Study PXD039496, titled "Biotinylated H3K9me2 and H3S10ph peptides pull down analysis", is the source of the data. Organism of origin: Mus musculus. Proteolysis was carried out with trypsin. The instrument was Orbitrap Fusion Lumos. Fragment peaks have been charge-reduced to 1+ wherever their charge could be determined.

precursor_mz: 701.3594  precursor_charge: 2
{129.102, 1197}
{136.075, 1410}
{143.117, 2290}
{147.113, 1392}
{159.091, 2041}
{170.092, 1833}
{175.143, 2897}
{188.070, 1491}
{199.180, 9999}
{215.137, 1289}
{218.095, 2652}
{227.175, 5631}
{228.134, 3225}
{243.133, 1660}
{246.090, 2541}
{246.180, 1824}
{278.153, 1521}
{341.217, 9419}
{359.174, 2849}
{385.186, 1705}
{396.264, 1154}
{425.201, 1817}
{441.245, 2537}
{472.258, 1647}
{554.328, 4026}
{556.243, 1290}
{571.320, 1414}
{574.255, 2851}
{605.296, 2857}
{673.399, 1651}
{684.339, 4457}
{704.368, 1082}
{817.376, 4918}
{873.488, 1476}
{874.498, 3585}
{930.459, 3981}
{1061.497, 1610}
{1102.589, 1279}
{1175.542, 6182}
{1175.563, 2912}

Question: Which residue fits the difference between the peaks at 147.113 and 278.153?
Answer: Here the gap is 131.040, a match for methionine (M) with its residue mass of 131.040.

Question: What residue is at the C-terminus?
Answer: K, that is, lysine.

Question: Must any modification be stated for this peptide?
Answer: No modification to report.

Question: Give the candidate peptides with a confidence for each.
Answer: ILNMLDPPTEMK
Match probability: 0.99
Close rivals: n/a

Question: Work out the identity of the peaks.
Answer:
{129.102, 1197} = y1-H2O
{136.075, 1410} = none
{143.117, 2290} = none
{147.113, 1392} = y1
{159.091, 2041} = none
{170.092, 1833} = none
{175.143, 2897} = none
{188.070, 1491} = none
{199.180, 9999} = a2
{215.137, 1289} = none
{218.095, 2652} = int(NM-CO)
{227.175, 5631} = b2
{228.134, 3225} = int(LN)
{243.133, 1660} = none
{246.090, 2541} = int(NM)
{246.180, 1824} = none
{278.153, 1521} = y2
{341.217, 9419} = b3
{359.174, 2849} = int(LNM)
{385.186, 1705} = none
{396.264, 1154} = none
{425.201, 1817} = int(PPTE)
{441.245, 2537} = none
{472.258, 1647} = b4
{554.328, 4026} = none
{556.243, 1290} = int(PPTEM)
{571.320, 1414} = none
{574.255, 2851} = none
{605.296, 2857} = y5
{673.399, 1651} = none
{684.339, 4457} = y6-H2O
{704.368, 1082} = none
{817.376, 4918} = y7
{873.488, 1476} = none
{874.498, 3585} = none
{930.459, 3981} = y8
{1061.497, 1610} = y9
{1102.589, 1279} = none
{1175.542, 6182} = y10
{1175.563, 2912} = none

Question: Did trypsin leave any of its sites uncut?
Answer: No missed sites.

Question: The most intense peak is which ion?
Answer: The m/z 199.180 peak is a2, meaning the first 2 residues (IL), charge 1+, minus CO.

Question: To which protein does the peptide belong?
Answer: X-ray repair cross-complementing protein 5 (Xrcc5, P27641), residues 512 to 523.

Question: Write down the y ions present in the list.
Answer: y1, y2, y5, y7, y8, y9 and y10.